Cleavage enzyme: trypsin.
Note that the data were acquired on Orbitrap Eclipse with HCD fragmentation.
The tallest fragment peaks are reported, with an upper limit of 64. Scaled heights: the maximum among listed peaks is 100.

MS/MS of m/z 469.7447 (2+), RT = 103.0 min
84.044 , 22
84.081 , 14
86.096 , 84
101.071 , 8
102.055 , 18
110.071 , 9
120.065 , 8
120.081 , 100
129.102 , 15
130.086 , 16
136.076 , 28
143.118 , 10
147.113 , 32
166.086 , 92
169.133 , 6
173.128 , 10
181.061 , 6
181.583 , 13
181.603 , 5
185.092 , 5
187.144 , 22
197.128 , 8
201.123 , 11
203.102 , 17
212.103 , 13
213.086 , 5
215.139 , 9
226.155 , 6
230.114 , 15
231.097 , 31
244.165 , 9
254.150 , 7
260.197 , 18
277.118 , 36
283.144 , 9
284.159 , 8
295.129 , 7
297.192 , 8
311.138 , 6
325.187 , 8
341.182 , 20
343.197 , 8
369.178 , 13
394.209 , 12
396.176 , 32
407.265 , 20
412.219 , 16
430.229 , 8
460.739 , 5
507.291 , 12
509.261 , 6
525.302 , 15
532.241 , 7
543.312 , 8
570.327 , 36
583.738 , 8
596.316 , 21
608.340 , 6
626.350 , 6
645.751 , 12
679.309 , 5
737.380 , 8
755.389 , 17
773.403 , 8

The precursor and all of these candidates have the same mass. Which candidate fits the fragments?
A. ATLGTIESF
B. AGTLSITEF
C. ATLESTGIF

B fits best. How many b and y ions match? 3 for A, 9 for B and 2 for C.

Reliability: 99%
Peak assignments: 84.044 immonium E-H2O | 86.096 immonium L/I | 101.071 a2 | 102.055 immonium E | 120.081 immonium F | 166.086 y1 | 173.128 internal LS-CO | 187.144 internal TL-CO | 197.128 internal TL-H2O | 201.123 internal LS | 203.102 internal TE-CO | 212.103 b3-H2O | 213.086 internal TE-H2O | 215.139 internal TL | 230.114 b3 | 231.097 internal TE | 277.118 y2-H2O | 295.129 y2 | 325.187 b4-H2O | 343.197 b4 | 396.176 y3 | 412.219 b5-H2O | 430.229 b5 | 460.739 prec-H2O++ | 509.261 y4 | 525.302 b6-H2O | 543.312 b6 | 626.350 b7-H2O | 755.389 b8-H2O | 773.403 b8